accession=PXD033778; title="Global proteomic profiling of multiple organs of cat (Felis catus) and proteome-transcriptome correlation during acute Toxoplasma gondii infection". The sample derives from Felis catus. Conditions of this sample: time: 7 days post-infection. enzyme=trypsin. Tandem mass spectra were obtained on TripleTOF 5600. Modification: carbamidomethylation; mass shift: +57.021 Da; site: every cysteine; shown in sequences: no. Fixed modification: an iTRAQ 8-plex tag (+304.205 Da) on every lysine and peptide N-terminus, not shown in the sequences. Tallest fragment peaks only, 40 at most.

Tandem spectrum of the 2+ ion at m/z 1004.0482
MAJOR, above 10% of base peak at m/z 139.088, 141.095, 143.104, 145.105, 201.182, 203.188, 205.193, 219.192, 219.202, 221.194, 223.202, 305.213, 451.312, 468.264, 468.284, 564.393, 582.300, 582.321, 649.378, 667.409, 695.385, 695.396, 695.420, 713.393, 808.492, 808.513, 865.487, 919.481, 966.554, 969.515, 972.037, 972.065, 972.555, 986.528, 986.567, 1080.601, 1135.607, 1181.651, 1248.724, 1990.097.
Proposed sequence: YNILGTNTIM[Oxidation]DK (confident)
Elemental formula: C74[13C]14H147N21[15N]2O27S
Mass error: -7.4 ppm
Cleavages seen: 9 of 11
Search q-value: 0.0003
Protein match: Uncharacterized protein (HNRNPU, A0ABI7WM29)
Protein positions: 525-536
Species: Felis catus
Measured neutral mass: 2006.082 Da
Order taken from the database: G5-T6, M10-D11
Fragment matches: 305.213 (whole tag); 451.312 (y1+); 468.284 (b1+); 582.321 (b2+); 667.409 (a3+); 695.396 (b3+); 713.393 (y3+); 808.492 (b4+); 966.554 (b6+); 972.065 (precursor-CH4SO++); 1080.601 (b7+); 1181.651 (b8+)